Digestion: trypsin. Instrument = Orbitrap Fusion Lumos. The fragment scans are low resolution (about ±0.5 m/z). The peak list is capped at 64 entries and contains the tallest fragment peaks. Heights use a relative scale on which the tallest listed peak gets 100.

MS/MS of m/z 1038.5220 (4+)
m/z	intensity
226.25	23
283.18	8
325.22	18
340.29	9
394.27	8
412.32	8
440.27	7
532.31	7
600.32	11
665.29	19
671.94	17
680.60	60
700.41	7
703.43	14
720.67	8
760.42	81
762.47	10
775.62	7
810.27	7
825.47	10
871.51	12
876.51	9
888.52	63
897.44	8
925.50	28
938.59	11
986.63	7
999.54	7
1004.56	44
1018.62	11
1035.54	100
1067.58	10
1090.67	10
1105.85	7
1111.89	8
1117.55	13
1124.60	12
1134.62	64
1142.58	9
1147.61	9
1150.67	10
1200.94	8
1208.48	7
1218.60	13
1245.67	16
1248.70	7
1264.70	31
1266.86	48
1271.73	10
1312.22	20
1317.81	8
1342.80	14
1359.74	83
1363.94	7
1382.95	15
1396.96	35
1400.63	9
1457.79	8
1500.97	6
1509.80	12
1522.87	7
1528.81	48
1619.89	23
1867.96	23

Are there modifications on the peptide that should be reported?
The answer is no.

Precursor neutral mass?
That works out to 4150.059 Da: (m/z − 1.00728) × 4.

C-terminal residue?
Arginine (R)

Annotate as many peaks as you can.
- y5, 532.31
- y7 +GN, 703.43
- y8 +G, 760.42
- y9 +Q, 888.52
- y10 +F, 1035.54
- y11 +V, 1134.62
- y13 +PQ, 1359.74
- y13^2, 680.60
- y14 +Y, 1522.87
- y15 +P, 1619.89
- y21^2, 1142.58
- y24^2 +PLE, 1312.22
- b3 +FYT, 412.32
- b7, 825.47
- b8 +I, 938.59
- b9 +E, 1067.58
- b10 +G, 1124.60
- b11 +F, 1271.73
- b12 +E, 1400.63
- b13 +G, 1457.79
- b14 +A, 1528.81
- b17 +PLE, 1867.96
- b23^2, 1266.86
- b25^2 +PY, 1396.96
- b31^3, 1150.67
- y9-17, 871.51
- y10-17, 1018.62
- y11-17, 1117.55
- y12-17, 1245.67
- y13-17, 1342.80
- b3-18, 394.27
- a2, 283.18

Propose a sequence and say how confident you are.
FYTIGKDIEGFEGAPLEPKPVQDPYPQVFQGGNSQAAR
Match probability: 99%